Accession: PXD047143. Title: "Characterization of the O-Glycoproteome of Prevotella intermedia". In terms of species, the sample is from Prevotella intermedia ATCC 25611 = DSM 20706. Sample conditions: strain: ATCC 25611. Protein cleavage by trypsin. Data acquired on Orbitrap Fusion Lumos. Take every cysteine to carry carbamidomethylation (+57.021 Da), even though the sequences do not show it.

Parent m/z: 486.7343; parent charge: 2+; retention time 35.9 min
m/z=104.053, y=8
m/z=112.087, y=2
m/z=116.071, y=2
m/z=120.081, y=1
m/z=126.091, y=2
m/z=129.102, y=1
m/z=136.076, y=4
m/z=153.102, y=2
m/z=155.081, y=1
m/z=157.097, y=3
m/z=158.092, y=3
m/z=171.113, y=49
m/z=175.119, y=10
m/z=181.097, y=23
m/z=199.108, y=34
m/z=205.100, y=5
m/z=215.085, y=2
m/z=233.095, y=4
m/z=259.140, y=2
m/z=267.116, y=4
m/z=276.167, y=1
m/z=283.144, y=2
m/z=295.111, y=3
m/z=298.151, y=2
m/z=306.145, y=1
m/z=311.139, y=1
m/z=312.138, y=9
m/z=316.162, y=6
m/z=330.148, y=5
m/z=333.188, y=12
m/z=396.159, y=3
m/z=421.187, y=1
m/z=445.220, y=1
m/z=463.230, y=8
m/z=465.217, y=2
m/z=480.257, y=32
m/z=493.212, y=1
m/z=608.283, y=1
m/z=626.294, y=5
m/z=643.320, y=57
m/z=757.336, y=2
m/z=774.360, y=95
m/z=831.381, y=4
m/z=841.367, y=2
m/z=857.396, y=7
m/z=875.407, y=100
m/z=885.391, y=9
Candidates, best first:
1. PTMYFGTR | 99%
Mods: none | Calculated monoisotopic mass: 971.4535 Da | Share of listed intensity explained: 94% | Observed mass: 971.454 Da | Cleavage: one end was not made by the enzyme | Order not fixed by the main ion series: none
Peaks accounted for:
  104.053 immonium M
  112.087 immonium R-NH3
  120.081 immonium F
  136.076 immonium Y
  158.092 y(1)-NH3
  171.113 a(2)
  175.119 y(1)
  181.097 b(2)-H2O
  199.108 b(2)
  205.100 int. TM-CO
  215.085 int. TM-H2O
  233.095 int. TM
  259.140 y(2)-NH3
  267.116 int. MY-CO
  276.167 y(2)
  283.144 int. YF-CO
  295.111 int. MY
  306.145 int. FGT
  311.139 int. YF
  312.138 b(3)-H2O
  316.162 y(3)-NH3
  330.148 b(3)
  333.188 y(3)
  396.159 int. TMY
  463.230 y(4)-NH3
  465.217 a(4)
  480.257 y(4)
  493.212 b(4)
  626.294 y(5)-NH3
  643.320 y(5)
  757.336 y(6)-NH3
  774.360 y(6)
  857.396 y(7)-H2O
  875.407 y(7)